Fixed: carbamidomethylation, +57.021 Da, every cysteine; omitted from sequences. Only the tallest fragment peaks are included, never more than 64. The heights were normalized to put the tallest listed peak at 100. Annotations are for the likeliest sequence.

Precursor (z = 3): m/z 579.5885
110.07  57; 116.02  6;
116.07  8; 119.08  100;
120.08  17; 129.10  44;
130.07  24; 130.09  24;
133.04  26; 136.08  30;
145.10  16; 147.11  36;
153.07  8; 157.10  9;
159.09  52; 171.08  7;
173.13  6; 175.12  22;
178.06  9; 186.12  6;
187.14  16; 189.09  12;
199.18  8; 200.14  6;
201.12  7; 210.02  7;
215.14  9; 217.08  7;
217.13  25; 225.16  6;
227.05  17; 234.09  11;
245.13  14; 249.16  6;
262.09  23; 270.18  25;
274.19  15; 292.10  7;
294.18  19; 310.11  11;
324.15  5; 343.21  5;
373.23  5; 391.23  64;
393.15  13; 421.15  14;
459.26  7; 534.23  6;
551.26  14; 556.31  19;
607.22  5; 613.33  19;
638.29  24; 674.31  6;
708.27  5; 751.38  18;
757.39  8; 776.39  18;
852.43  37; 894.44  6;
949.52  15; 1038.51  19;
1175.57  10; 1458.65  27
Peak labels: immonium H at 110.07 | immonium F at 120.08 | y1-H2O at 129.10 | y1-NH3 at 130.09 | immonium C(cam) at 133.04 | y1 at 147.11 | immonium W at 159.09 | int(LS-CO) at 173.13 | int(TL-CO) at 187.14 | int(LS) at 201.12 | int(TL) at 215.14 | int(PF-CO) at 217.13 | a2 at 234.09 | int(PF) at 245.13 | b2 at 262.09 | y2 at 294.18 | int(GDH) at 310.11 | int(HW) at 324.15 | y3-H2O at 373.23 | y3 at 391.23 | y4-NH3 at 534.23 | y4 at 551.26 | y5 at 638.29 | y11++ at 674.31 | y6 at 751.38 | y7 at 852.43 | y8 at 1038.51 | y9 at 1175.57 | y12-NH3 at 1458.65
Proposed peptides:
1. TCQGDHWTLSCPFK [99%]
Formula: C75H109N21O23S2
Precursor mass error: -0.6 ppm
Explained intensity: 56%
Backbone bonds with an ion: 11 of 13
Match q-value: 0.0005

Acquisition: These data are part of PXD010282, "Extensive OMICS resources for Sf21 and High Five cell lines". Organisms in this study: Spodoptera frugiperda and Trichoplusia ni. Conditions of this sample: strain: Sf21; material: cells; extract: tryptic peptides, high pH reversed-phase prefractionated; method: MaxQuant Andromeda peak list, HCD FTMS. Cleaved with trypsin. These are deconvoluted peaks, so an ion of higher charge, the precursor included, can appear at its 1+ m/z.